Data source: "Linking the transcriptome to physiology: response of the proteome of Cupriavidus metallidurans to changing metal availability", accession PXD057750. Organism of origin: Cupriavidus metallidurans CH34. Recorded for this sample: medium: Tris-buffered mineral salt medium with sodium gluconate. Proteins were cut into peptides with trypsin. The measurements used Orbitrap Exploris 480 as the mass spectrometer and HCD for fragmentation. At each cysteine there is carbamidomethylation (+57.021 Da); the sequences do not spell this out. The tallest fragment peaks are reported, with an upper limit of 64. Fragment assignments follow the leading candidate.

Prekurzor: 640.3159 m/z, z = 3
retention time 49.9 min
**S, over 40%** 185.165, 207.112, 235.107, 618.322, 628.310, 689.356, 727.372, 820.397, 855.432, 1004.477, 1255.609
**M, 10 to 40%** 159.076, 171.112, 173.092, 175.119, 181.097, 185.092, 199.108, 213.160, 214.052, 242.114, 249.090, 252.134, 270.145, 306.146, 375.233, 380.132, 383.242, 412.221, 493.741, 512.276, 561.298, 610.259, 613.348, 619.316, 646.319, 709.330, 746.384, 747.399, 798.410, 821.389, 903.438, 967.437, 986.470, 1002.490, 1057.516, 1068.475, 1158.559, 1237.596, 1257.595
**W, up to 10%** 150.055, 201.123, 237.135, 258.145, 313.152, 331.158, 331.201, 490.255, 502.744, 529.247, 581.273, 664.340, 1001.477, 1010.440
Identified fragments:
y3+ 383.242
y4+ 512.276
y7+ 727.372
y8+ 798.410
y9+ 855.432
y10+ 986.470
y10++ 493.741
y11+ 1057.516
y12+ 1158.559
y13+ 1255.609
y13++ 628.310
b2+ 235.107
b3+ 306.146
b7+ 664.340
y13-H2O+ 1237.596
b7-H2O+ 646.319
a2+ 207.112
int. PTA-H2O 252.134
int. TGV 258.145
int. PTA 270.145
int. PTAMGA 529.247
Possible sequences:
#1 YAATTGVPTAMGASGAEHVK - 99%
Modified residues: none | Precursor error: +0.2 ppm | Share of listed intensity explained: 41% | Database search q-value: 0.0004 | Taxon: Cupriavidus metallidurans | Observed mass: 1917.926 Da | Termini: one end was not made by the enzyme | Order taken from the database: Y1-A2, T4-V7, S14-A16, H18-K20